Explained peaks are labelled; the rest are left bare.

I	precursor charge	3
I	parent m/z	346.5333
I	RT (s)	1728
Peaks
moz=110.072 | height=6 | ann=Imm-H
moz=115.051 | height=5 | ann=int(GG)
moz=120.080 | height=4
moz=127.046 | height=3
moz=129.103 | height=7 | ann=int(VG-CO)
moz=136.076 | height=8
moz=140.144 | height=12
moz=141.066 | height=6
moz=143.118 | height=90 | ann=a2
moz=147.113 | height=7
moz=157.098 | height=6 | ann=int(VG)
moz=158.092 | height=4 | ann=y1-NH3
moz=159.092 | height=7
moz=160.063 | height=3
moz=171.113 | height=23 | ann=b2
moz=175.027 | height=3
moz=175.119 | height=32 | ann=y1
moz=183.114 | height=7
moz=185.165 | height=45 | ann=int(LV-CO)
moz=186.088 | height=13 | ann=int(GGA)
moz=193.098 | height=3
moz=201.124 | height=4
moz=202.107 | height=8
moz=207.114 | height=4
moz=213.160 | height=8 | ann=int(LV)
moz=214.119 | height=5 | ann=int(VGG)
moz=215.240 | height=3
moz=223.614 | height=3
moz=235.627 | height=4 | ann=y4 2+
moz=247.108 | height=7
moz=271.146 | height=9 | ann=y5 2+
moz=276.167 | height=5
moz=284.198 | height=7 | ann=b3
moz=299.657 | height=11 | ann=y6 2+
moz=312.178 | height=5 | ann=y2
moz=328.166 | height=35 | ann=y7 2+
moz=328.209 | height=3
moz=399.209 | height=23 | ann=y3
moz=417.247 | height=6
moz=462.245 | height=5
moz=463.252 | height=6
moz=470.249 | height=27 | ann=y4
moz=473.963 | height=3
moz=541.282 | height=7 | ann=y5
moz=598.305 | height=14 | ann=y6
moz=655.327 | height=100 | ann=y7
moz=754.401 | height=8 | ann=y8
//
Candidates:
#1 GLLVGGAASHR (confidence 0.99)
PTMs: none | Theoretical neutral mass: 1036.5778 Da | Precursor error: +0.3 ppm | Share of listed intensity explained: 81% | Species: Homo sapiens | Measured neutral mass: 1036.578 Da | Termini: one end was not made by the enzyme | Residues the ladder does not order: G1-L2

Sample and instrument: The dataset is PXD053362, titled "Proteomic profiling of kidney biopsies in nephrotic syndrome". Material from Homo sapiens was analysed. Sample details: material: laser-microdissected kidney biopsy tissue (FFPE); clinical group: idiopathic nephrotic syndrome. Protein cleavage by trypsin. Instrument and fragmentation method: Orbitrap Exploris 480, HCD.